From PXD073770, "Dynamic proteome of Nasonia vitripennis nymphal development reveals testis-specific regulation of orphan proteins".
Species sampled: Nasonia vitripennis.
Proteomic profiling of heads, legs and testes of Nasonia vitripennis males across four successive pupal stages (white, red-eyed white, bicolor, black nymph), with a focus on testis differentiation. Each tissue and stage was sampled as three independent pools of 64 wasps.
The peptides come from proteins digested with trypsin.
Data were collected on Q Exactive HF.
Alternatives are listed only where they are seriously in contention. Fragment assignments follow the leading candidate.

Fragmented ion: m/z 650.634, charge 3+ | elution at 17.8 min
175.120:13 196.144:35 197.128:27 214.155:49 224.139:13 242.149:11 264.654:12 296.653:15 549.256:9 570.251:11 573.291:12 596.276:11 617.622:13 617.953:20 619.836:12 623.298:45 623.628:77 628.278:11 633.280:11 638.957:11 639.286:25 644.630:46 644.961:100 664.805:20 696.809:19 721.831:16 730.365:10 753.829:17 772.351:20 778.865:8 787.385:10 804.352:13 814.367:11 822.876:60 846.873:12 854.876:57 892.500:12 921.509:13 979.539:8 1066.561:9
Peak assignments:
| m/z | ion |
|---|---|
| 175.120 | y1 +R |
| 296.653 | y4^2 +M[Oxidation]NR |
| 628.278 | y10^2 |
| 696.809 | y11^2 +H |
| 753.829 | y12^2 +N |
| 804.352 | y13^2 +T |
| 854.876 | y14^2 +T |
| 570.251 | y14^3 |
| 242.149 | b2 +QI |
| 264.654 | y4-64^2 |
| 596.276 | y10-64^2 |
| 664.805 | y11-64^2 |
| 721.831 | y12-64^2 |
| 772.351 | y13-64^2 |
| 822.876 | y14-64^2 |
| 224.139 | b2-18 |
| 214.155 | a2 |
| 644.630 | precursor-18^3 |
| 644.961 | precursor-17^3 |
Proposed peptide: QITTNHENTGFDM[Oxidation]NRR (fairly high, 90%)
PTMs: oxidation on M13
Cleavages seen: 7 of 15
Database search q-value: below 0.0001
Species: Nasonia vitripennis
Neutral mass: 1948.880 Da
Stretches of unproven order: Q1-I2, E7-D12, M13-R15